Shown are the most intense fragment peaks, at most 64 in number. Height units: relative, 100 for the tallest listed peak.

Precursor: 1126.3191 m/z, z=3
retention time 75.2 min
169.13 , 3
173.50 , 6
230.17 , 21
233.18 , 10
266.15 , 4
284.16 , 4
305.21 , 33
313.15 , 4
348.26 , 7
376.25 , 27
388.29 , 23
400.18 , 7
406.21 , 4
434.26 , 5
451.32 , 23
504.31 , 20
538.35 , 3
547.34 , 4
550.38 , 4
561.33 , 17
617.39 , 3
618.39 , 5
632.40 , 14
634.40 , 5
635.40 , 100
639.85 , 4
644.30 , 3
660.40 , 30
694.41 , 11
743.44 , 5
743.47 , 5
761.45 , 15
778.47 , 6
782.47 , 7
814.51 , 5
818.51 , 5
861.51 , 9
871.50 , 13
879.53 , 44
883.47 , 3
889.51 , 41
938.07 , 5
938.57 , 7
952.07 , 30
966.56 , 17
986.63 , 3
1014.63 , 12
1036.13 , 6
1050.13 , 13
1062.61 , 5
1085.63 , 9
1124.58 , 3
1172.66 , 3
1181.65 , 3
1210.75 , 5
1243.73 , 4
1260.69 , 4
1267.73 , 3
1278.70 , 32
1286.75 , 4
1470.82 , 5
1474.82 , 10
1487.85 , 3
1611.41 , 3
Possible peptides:
1. [TMTpro]-AQGVTQPVSLANK[TMTpro]PVPSQSPFPSK[TMTpro], probability 99%
PTMs: a TMTpro tag on the N-terminus, a TMTpro tag on K13 and a TMTpro tag on K24 | Chemical formula: C134[13C]21H253N33[15N]6O43 | Error: +0.6 ppm | Explained intensity: 77% | Bond coverage: 18 of 23 | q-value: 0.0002 | Protein: YLP motif-containing protein 1 (Ylpm1, A0A0G2JYQ3) | Precursor neutral mass: 3375.935 Da
Annotated peaks:
y1 +K[TMTpro]	451.32
y2 +S	538.35
y3 +P	635.40
y4 +F	782.47
y5 +P	879.53
y6 +S	966.56
y8 +SQ	1181.65
y9 +P	1278.70
y9^2+	639.85
y11 +PV	1474.82
b1 +[TMTpro]-A	376.25
b2 +Q	504.31
b3 +G	561.33
b4 +V	660.40
b5 +T	761.45
b6 +Q	889.51
b8 +PV	1085.63
b9 +S	1172.66
b12 +LAN	1470.82
b13^2+ +K[TMTpro]	952.07
b15^2+ +PV	1050.13
y3-H2O	617.39
y5-H2O	861.51
y9-H2O	1260.69
b5-H2O	743.44
b6-H2O	871.50
b10-H2O	1267.73
a1	348.26
a4	632.40
int(PVS-H2O)	266.15
int(PVS)	284.16
int(PSQ)	313.15
int(PSQS)	400.18
int(ANK[TMTpro])	618.39
int(PSQSPF)	644.30
int(NK[TMTpro]PV)	743.47
cleaved tag	305.21

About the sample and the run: The sample under study is from Rattus norvegicus. Conditions of this sample: material: whole brain. The proteins were cleaved with trypsin. MS2 spectra: HCD, acquired on Orbitrap Fusion.